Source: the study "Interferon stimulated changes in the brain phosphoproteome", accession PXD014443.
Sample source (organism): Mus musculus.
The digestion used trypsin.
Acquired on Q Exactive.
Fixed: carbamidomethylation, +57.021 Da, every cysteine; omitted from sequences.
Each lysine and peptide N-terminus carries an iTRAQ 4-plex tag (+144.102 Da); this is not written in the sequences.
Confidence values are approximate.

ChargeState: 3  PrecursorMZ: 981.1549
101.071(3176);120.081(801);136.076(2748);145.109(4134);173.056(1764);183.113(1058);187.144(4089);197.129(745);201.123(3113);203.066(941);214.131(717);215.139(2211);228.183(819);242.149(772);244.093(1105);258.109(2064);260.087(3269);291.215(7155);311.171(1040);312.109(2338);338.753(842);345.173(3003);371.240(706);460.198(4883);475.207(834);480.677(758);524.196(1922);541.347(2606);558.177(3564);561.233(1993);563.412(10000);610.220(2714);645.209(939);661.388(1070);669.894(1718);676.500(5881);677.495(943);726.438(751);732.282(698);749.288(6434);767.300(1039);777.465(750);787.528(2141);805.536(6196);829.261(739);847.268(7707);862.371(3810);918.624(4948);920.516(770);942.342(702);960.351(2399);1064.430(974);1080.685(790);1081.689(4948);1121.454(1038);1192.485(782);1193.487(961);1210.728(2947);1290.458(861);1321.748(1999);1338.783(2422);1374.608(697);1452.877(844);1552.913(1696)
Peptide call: S(ph)MDSSDLSDGAVTLQEYLELKK [almost certain]
Mods: phosphorylation on S1
Calculated mass: 2940.4405 Da
Backbone bonds with an ion: 16 of 21
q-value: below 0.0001
Organism: Mus musculus
Order not shown by the fragments: M2-D3, S5-D6, S8-A11
Identified fragments: 101.071 [Imm-Q], 136.076 [Imm-Y], 145.109 [whole tag], 173.056 [internal DG], 183.113 [internal LS-18], 187.144 [internal TL-28], 197.129 [internal TL-18], 201.123 [internal LS], 203.066 [internal DS], 215.139 [internal TL], 242.149 [internal LQ], 244.093 [internal DGA], 258.109 [internal QE], 260.087 [internal SDG], 291.215 [y1], 312.109 [b1], 338.753 [y3^2], 345.173 [b2-98], 460.198 [b3-98], 541.347 [y6^2], 558.177 [b3], 563.412 [y2], 645.209 [b4], 661.388 [y8-17^2], 669.894 [y8^2], 676.500 [y3], 726.438 [y9^2], 749.288 [b6-98], 787.528 [y4-18], 805.536 [y4], 829.261 [b6-18], 847.268 [b6], 862.371 [b7-98], 918.624 [y5], 942.342 [b7-18], 960.351 [b7], 1064.430 [b9-98], 1081.689 [y6], 1121.454 [b10-98], 1192.485 [b11-98], 1193.487 [b11-98+i], 1210.728 [y7], 1290.458 [b11], 1321.748 [y8-17], 1338.783 [y8], 1552.913 [y10]